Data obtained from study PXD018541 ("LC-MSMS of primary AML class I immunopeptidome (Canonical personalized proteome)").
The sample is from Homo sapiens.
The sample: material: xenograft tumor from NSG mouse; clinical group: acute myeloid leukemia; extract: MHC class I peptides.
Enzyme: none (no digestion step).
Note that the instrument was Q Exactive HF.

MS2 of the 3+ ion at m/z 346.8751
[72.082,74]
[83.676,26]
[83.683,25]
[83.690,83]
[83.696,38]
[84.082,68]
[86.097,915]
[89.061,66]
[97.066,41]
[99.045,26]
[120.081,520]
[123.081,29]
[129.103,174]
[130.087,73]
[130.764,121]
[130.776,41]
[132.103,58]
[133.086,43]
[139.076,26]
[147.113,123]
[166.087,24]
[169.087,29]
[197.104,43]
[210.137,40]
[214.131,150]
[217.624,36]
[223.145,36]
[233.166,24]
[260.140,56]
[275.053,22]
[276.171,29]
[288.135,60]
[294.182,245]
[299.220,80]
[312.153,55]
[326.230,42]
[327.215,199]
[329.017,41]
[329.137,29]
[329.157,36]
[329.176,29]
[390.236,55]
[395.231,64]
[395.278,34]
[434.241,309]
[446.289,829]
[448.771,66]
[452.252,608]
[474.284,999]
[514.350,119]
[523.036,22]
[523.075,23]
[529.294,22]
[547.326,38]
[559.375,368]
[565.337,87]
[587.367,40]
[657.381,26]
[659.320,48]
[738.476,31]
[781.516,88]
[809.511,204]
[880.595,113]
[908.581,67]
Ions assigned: y1 +K 147.113, y2 +F 294.182, y3 +T 395.231, y4 +G 452.252, y5 +I 565.337, b2 +GR 214.131, b3 +I 327.215, b4 +F 474.284, b5 +I 587.367, y1-H2O 129.103, y1-NH3 130.087, y2-H2O 276.171, y4-H2O 434.241, y4-H2O^2 217.624, y5-H2O 547.326, b2-NH3 197.104, a3 299.220, a4 446.289, a5 559.375, K-NH3 immonium 84.082, L/I immonium 86.097, F immonium 120.081
Candidates, best first: {"GRIFIGTFK": 0.99}
Formula: C50H79N13O11 | Intensity explained: 74% | Cleavages seen: 7 of 8 | Neutral mass: 1037.603 Da | Residues whose order the peaks leave open: G1-R2